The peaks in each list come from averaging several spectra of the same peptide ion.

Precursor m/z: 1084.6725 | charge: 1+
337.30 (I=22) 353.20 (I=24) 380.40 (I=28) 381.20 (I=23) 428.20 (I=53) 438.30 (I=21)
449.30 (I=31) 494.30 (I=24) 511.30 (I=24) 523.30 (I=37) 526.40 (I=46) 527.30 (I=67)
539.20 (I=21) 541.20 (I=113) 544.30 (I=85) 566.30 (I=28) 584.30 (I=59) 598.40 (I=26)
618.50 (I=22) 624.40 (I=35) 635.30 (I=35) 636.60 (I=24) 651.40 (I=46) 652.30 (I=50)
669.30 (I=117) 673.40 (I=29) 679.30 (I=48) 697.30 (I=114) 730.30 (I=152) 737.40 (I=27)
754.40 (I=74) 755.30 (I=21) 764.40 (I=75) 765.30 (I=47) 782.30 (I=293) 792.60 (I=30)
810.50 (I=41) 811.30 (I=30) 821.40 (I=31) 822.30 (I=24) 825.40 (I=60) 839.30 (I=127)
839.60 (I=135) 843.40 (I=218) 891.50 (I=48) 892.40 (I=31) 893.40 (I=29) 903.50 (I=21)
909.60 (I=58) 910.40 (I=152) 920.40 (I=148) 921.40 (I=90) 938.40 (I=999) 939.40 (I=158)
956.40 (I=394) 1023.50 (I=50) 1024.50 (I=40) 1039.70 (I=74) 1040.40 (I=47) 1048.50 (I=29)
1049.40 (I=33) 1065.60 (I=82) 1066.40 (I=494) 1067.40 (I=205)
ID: KIIGEQLGVK (very strong)
PTMs: none
Elemental formula: C49H89N13O14
Explained intensity: 61%
Source protein: Acyl carrier protein (acpP, P0A6A8)
Organism: Escherichia coli
Interpreted peaks:
- 541.20: b5
- 544.30: y5
- 669.30: b6
- 730.30: y7
- 782.30: b7
- 839.60: b8
- 843.40: y8
- 910.40: a9
- 920.40: b9-H2O
- 921.40: b9-H2O isotope
- 938.40: b9
- 939.40: b9 isotope
- 956.40: y9
- 1066.40: prec-H2O

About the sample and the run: The sample was prepared from Escherichia coli. Fragmentation used: CID. Fragment m/z values are accurate only to about 0.5.